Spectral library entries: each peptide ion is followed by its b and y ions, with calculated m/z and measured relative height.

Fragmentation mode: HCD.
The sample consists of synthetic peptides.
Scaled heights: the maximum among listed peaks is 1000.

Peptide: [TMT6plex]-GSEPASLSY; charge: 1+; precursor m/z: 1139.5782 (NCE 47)
1. 374.2237 1000 b2
2. 287.1917 870 b1
3. 503.2663 830 b3
4. 600.3190 490 b4
5. 671.3562 160 b5
6. 182.0812 110 y1
7. 269.1132 70 y2
8. 758.3882 30 b6

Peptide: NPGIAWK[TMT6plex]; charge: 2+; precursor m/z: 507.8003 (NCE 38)
1. 633.3922 1000 y3
2. 376.2757 930 y1
3. 562.3550 660 y2
4. 212.1030 520 b2
5. 269.1244 330 b3
6. 803.4977 190 y5
7. 746.4763 160 y4
8. 382.2085 40 b4
9. 450.7789 30 y6(2+)
10. 402.2525 20 y5(2+)
11. 453.2456 20 b5

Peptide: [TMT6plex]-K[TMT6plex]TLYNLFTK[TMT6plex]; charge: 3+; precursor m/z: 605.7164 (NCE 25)
1. 596.3787 1000 b6(2+)
2. 539.8367 667 b5(2+)
3. 624.3918 667 y3
4. 477.3234 333 y2
5. 669.9129 333 b7(2+)

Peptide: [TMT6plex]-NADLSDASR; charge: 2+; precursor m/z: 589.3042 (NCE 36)
1. 333.1881 1000 y3
2. 845.4202 940 b6
3. 530.2772 700 b3
4. 175.1190 620 y1
5. 648.3311 560 y6
6. 1003.4894 220 b8
7. 344.2131 180 b1
8. 916.4573 180 b7
9. 643.3613 160 b4
10. 834.3952 130 y8
11. 730.3933 60 b5
12. 763.3581 60 y7
13. 448.2150 50 y4
14. 415.2502 40 b2

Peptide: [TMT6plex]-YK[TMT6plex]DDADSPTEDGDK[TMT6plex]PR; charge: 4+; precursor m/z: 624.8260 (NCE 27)
1. 401.2426 1000 y5(2+)
2. 848.4093 780 b11(2+)
3. 490.7763 600 b4(2+)
4. 315.2184 570 y3(2+)
5. 665.8436 450 y10(2+)
6. 934.4335 440 b13(2+)
7. 583.8083 430 b6(2+)
8. 758.8757 410 y12(2+)
9. 433.2628 340 b3(2+)
10. 816.3892 270 y13(2+)
11. 458.7561 210 y6(2+)
12. 742.3774 210 b14(3+)
13. 790.8959 150 b10(2+)
14. 523.2774 100 y7(2+)
15. 627.3243 70 b7(2+)
16. 774.7283 60 b15(3+)
17. 175.1190 50 y1
18. 272.1717 50 y2
19. 702.0235 40 y15(3+)
20. 375.7494 30 b2(2+)
21. 415.2209 30 y9(3+)
22. 622.3276 30 y9(2+)
23. 726.3746 30 b9(2+)
24. 873.9026 30 y14(2+)
25. 526.2949 20 b5(2+)
26. 629.4296 20 y3

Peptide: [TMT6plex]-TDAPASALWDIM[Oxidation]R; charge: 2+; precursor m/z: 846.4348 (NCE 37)
1. 446.2448 1000 b2
2. 517.2819 338 b3
3. 175.1190 292 y1
4. 843.4410 277 b7
5. 956.5250 231 b8
6. 1257.6312 185 b10
7. 331.2179 138 b1
8. 772.4039 138 b6
9. 685.3718 108 b5
10. 435.2384 77 y3
11. 614.3347 46 b4
12. 1142.6044 31 b9
13. 1370.7153 15 b11

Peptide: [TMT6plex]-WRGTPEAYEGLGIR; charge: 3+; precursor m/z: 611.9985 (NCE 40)
1. 175.1190 1000 y1
2. 515.3300 930 y5
3. 688.8434 710 b10(2+)
4. 478.7612 630 b6(2+)
5. 878.4730 620 y8
6. 644.3726 580 y6
7. 807.4359 470 y7
8. 1104.5684 430 y10
9. 514.2798 380 b7(2+)
10. 595.8114 320 b8(2+)
11. 660.3327 300 b9(2+)
12. 1007.5156 280 y9
13. 956.5151 270 b6
14. 286.6790 200 b2(2+)
15. 345.2245 190 y3
16. 1027.5522 190 b7
17. 773.8962 180 b12(2+)
18. 1262.6376 170 y12
19. 416.2495 150 b1
20. 1376.6797 120 b10
21. 458.3085 110 y4
22. 830.4382 100 b13(2+)
23. 745.3855 90 b11(2+)
24. 365.7135 70 b4(2+)
25. 730.4198 70 b4
26. 572.3506 60 b2
27. 1190.6156 50 b8
28. 1205.6161 50 y11
29. 1319.6582 50 b9
30. 629.3721 40 b3
31. 709.8730 40 y13(2+)
32. 288.2030 30 y2
33. 315.1897 30 b3(2+)
34. 322.6899 30 y6(2+)
35. 414.2399 30 b5(2+)
36. 229.6579 20 y4(2+)

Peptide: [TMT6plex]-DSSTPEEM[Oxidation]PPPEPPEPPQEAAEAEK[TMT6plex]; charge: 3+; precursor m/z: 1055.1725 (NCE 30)
1. 811.4172 1000 y13(2+)
2. 1122.4822 440 b8
3. 649.8431 430 y10(2+)
4. 1021.5176 280 y17(2+)
5. 1298.6790 190 y10
6. 975.4468 180 b7
7. 620.3089 170 b4
8. 972.9912 170 y16(2+)
9. 1621.8270 130 y13
10. 1542.6831 80 b12
11. 376.2757 70 y1
12. 576.3555 70 y3
13. 846.4042 60 b6
14. 345.1971 50 b1
15. 601.3167 40 y9(2+)
16. 705.3980 40 y4
17. 1201.6262 40 y9
18. 505.3183 30 y2
19. 519.2612 30 b3
20. 776.4351 30 y5
21. 847.4723 30 y6
22. 1524.7743 30 y12
23. 924.4648 20 y15(2+)
24. 1219.5350 20 b9
25. 1427.7216 20 y11

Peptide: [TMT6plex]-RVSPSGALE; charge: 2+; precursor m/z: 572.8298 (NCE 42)
1. 148.0604 1000 y1
2. 407.2426 880 b6(2+)
3. 261.1445 700 y2
4. 442.7612 640 b7(2+)
5. 813.4780 480 b6
6. 386.2713 320 b1
7. 884.5151 300 b7
8. 378.7319 180 b5(2+)
9. 572.3718 100 b3
10. 499.3032 90 b8(2+)
11. 756.4565 60 b5
12. 335.2159 40 b4(2+)

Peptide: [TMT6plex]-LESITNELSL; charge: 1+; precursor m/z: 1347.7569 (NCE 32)
1. 1016.5461 1000 b7
2. 559.3289 750 b3
3. 672.4130 630 b4
4. 472.2969 590 b2
5. 1129.6302 490 b8
6. 773.4606 440 b5
7. 887.5035 400 b6
8. 343.2543 260 b1
9. 1216.6622 230 b9

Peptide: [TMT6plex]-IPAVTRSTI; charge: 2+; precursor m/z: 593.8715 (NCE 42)
1. 343.2543 1000 b1
2. 844.4887 940 y8
3. 511.3441 270 b3
4. 610.4125 240 b4
5. 434.2843 90 b6(2+)
6. 747.4359 90 y7
7. 233.1496 70 y2
8. 577.3304 70 y5
9. 711.4603 60 b5
10. 676.3988 50 y6
11. 132.1019 40 y1
12. 476.2827 40 y4
13. 320.1816 20 y3
14. 440.3070 20 b2
15. 477.8003 20 b7(2+)
16. 528.3242 20 b8(2+)

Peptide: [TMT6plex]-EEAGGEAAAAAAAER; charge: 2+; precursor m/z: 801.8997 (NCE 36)
1. 801.4213 1000 y9
2. 175.1190 850 y1
3. 488.2554 740 b2
4. 359.2128 680 b1
5. 1115.5439 480 y13
6. 1244.5865 390 y14
7. 1044.5068 380 y12
8. 559.2925 350 b3
9. 873.4152 280 b7
10. 944.4523 280 b8
11. 1015.4894 250 b9
12. 1086.5265 220 b10
13. 1428.6804 200 b14
14. 1157.5636 170 b11
15. 616.3140 160 b4
16. 730.3842 150 y8
17. 987.4854 150 y11
18. 588.3100 130 y6
19. 659.3471 130 y7
20. 673.3354 130 b5
21. 517.2729 120 y5
22. 1228.6007 120 b12
23. 446.2358 110 y4
24. 375.1987 90 y3
25. 930.4639 80 y10
26. 1299.6378 80 b13
27. 304.1616 70 y2